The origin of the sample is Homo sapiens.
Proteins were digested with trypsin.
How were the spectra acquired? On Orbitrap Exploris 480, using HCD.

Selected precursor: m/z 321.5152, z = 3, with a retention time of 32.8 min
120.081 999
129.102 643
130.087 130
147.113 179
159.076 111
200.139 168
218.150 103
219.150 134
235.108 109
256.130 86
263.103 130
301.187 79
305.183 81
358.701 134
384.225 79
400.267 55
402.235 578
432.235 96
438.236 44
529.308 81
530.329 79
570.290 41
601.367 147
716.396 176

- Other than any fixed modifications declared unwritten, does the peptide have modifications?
  No, none to report.

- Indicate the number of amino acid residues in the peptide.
  Residue count: 9.

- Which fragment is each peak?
  147.113 [y1]; 218.150 [y2]; 305.183 [y3]; 402.235 [y4]; 530.329 [y5]; 601.367 [y6]; 301.187 [y6(2+)]; 716.396 [y7]; 358.701 [y7(2+)]; 432.235 [y8(2+)]; 129.102 [y1-H2O]; 130.087 [y1-NH3]; 200.139 [y2-H2O]; 384.225 [y4-H2O]; 219.150 [a2]; 159.076 [internal SA]; 235.108 [internal FD-CO]; 256.130 [internal PSA]; 263.103 [internal FD]; 120.081 [immonium F]

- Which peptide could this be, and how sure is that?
  VFDAKPSAK, probability 99%

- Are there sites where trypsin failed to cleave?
  No, none.

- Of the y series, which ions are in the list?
  y1, y2, y3, y4, y5, y6, y7 and y8.

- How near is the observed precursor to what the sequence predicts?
  Compared with the calculated m/z (321.5150), the error amounts to +0.5 ppm.